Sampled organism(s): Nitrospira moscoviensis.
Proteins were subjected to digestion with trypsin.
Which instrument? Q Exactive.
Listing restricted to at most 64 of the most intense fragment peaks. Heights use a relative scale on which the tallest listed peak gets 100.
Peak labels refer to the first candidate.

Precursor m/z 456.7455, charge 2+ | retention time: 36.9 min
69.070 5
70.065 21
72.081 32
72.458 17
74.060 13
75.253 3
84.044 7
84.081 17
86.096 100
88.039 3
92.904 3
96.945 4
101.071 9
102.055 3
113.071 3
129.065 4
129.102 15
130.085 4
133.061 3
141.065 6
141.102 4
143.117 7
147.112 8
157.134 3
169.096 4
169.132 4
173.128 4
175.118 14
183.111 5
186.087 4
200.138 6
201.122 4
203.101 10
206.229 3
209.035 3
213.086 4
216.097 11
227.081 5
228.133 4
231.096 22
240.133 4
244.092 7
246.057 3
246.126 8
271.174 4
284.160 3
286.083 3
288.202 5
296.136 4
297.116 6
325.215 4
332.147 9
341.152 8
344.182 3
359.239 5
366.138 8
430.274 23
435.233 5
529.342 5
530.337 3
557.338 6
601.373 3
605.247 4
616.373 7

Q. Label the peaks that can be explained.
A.
175.118,y1 +R
288.202,y2 +L
359.239,y3 +A
430.274,y4 +A
529.342,y5 +V
616.373,y6 +S
297.116,b3 +[-17.0265]-QGQ
271.174,y2-NH3
366.138,b4-H2O
84.044,a1
141.065,a2
186.087,int(GQ)
216.097,int(QS)
72.081,imm V
86.096,imm L/I
101.071,imm Q

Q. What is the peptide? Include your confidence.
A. [-17.0265]-QGQSVAALR [0.99]

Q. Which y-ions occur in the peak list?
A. y1, y2, y3, y4, y5 and y6.